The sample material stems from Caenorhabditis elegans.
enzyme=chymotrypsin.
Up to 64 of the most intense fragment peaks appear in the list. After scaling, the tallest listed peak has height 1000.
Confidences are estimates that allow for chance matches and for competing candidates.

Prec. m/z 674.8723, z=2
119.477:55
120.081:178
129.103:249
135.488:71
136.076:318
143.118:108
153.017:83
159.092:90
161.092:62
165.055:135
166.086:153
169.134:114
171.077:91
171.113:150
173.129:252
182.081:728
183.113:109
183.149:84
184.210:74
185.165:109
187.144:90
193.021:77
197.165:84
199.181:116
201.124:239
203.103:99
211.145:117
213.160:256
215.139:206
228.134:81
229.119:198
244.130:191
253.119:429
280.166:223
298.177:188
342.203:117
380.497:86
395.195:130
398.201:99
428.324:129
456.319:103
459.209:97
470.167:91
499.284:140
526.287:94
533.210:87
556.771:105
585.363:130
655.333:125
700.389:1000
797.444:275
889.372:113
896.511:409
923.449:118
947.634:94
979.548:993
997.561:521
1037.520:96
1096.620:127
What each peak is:
- y1 +Y, 182.081
- y2 +A, 253.119
- b4, 456.319
- b5 +E, 585.363
- b6 +D, 700.389
- b7 +P, 797.444
- b8 +V, 896.511
- b9 +T, 997.561
- b9^2, 499.284
- b10 +V, 1096.620
- b9-H2O, 979.548
- a4, 428.324
- int VA-CO, 143.118
- int VA, 171.113
- int VT-CO, 173.129
- int VT-H2O, 183.113
- int LT-CO, 187.144
- int VT, 201.124
- int LT, 215.139
- int PVT-H2O, 280.166
- int PVT, 298.177
- int TLED, 459.209
- imm(Y), 136.076
Putative IDs:
1. KLTLEDPVTVAY - 0.99
Modifications: none; Chemical formula: C62H101N13O20; Share of listed intensity explained: 63%; Backbone bonds with an ion: 8 of 11; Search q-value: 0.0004; Protein: Proteasome subunit alpha type-7 (pas-4, Q95005); Position in protein: 96-107; Residues the ladder does not order: K1-L4